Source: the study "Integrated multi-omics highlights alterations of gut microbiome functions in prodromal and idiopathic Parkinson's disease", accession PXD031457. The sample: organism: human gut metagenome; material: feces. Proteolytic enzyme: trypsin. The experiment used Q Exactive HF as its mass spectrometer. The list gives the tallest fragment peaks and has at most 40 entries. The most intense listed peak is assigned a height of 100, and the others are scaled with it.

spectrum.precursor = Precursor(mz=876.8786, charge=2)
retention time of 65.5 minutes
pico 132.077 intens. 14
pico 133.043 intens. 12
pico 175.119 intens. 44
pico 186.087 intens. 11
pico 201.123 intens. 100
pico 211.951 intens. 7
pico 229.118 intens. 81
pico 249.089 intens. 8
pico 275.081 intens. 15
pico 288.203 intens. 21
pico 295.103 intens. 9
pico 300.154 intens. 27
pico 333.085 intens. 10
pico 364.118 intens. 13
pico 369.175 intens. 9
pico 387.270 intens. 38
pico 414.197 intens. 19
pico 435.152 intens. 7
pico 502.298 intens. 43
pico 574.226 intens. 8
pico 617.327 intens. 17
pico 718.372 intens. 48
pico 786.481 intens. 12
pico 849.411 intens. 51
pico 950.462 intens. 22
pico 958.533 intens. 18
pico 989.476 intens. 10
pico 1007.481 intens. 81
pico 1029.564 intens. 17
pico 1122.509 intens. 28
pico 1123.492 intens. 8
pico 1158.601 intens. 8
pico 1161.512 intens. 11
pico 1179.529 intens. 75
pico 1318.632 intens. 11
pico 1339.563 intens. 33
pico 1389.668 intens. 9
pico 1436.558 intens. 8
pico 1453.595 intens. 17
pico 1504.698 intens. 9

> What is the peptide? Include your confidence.
DLANC[Carbamidomethyl]GDGTMTDDVIR (prob. 0.99)

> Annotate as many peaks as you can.
C(cam) immonium (133.043); y(1) (175.119); internal-AN (186.087); a(2) (201.123); b(2) (229.118); internal-NC[Carbamidomethyl] (275.081); y(2) (288.203); b(3) (300.154); internal-C[Carbamidomethyl]GD (333.085); y(3) (387.270); b(4) (414.197); y(4) (502.298); b(5) (574.226); y(5) (617.327); y(6) (718.372); y(7) (849.411); y(8) (950.462); y(9)-H2O (989.476); y(9) (1007.481); y(10) (1122.509); y(11)-H2O (1161.512); y(11) (1179.529); y(12) (1339.563); y(13) (1453.595)